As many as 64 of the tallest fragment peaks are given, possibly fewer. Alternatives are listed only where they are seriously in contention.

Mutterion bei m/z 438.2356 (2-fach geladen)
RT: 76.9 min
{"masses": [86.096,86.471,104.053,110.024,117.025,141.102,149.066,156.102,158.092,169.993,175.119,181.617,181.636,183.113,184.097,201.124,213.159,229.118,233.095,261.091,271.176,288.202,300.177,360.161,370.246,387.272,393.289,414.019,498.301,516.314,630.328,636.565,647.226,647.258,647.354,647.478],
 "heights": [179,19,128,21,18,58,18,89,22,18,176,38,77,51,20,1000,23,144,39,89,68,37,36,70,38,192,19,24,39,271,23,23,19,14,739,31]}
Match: DIMEVLR
Confidence: 0.99
Formula: C37H66N10O12S
Calculated mass: 874.4582 Da
Cleavages seen: 5 of 6
Neutral mass: 874.457 Da
Residues the ladder does not order: D1-I2
Peak labels:
  201.124 a2
  647.354 y5
  516.314 y4
  387.272 y3
  86.096 imm L/I
  175.119 y1
  229.118 b2
  104.053 imm M
  261.091 internal ME
  360.161 b3
  271.176 y2-NH3
  498.301 y4-H2O
  233.095 internal ME-CO
  370.246 y3-NH3
  288.202 y2
  630.328 y5-NH3
  213.159 internal VL
  158.092 y1-NH3

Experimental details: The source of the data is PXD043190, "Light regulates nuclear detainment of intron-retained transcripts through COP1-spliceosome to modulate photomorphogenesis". The sample derives from Arabidopsis thaliana. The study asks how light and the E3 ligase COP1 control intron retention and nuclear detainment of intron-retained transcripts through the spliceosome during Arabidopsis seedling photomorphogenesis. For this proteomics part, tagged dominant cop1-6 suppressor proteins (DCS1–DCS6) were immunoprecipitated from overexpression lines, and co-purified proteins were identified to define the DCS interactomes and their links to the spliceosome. The sample: genotype: DCS1 overexpression (YFP tag); treatment: immunoprecipitation bait DCS1 (YFP tag). Enzymatic digestion was performed using trypsin. Setup: Orbitrap Fusion, HCD.